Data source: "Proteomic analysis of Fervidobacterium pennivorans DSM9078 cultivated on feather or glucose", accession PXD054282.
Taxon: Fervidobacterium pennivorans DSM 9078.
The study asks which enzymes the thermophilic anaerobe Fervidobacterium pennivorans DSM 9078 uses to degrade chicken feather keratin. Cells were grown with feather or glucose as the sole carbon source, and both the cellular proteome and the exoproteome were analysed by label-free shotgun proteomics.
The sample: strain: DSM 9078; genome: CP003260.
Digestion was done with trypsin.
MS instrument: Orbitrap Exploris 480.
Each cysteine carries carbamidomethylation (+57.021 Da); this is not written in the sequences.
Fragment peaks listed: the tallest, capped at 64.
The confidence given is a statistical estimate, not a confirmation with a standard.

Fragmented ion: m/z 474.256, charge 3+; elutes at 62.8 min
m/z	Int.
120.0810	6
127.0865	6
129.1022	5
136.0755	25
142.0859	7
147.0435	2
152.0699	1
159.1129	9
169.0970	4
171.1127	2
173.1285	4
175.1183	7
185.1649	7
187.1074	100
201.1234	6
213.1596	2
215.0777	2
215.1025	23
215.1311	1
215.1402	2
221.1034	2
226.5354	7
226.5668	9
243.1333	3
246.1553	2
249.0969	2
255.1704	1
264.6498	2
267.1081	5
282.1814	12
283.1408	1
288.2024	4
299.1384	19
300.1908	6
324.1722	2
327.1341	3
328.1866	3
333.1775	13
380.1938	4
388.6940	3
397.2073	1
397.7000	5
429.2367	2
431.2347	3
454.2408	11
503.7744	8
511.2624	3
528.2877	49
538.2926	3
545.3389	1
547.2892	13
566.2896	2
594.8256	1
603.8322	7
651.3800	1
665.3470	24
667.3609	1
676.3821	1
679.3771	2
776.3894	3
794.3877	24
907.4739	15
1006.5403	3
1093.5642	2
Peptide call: DVLSVIEHPNAAR - 99%
Mods: none
Formula: C61H101N19O20
Theoretical neutral mass: 1419.7470 Da
Backbone bonds with an ion: 10 of 12
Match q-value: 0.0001
Residues the ladder does not order: D1-V2, N10-A11
Ion assignments: 187.1074 -> a2, 528.2877 -> y5, 665.3470 -> y6, 794.3877 -> y7, 215.1025 -> b2, 907.4739 -> y8, 333.1775 -> y6++, 547.2892 -> y10++, 454.2408 -> y8++, 503.7744 -> y9++, 175.1183 -> y1, 603.8322 -> y11++, 185.1649 -> int. VL-CO, 300.1908 -> a3, 201.1234 -> int. LS, 397.7000 -> y7++, 267.1081 -> int. EH, 173.1285 -> int. LS-CO, 380.1938 -> int. IEH, 388.6940 -> y7-H2O++, 1006.5403 -> y9, 243.1333 -> int. IE, 328.1866 -> b3, 511.2624 -> y5-NH3, 431.2347 -> y4, 213.1596 -> int. VL, 1093.5642 -> y10, 429.2367 -> int. SVIE, 264.6498 -> y5++, 249.0969 -> int. EH-H2O, 246.1553 -> y2, 215.1402 -> int. IE-CO, 594.8256 -> y11-H2O++, 397.2073 -> b4-H2O, 283.1408 -> int. PNA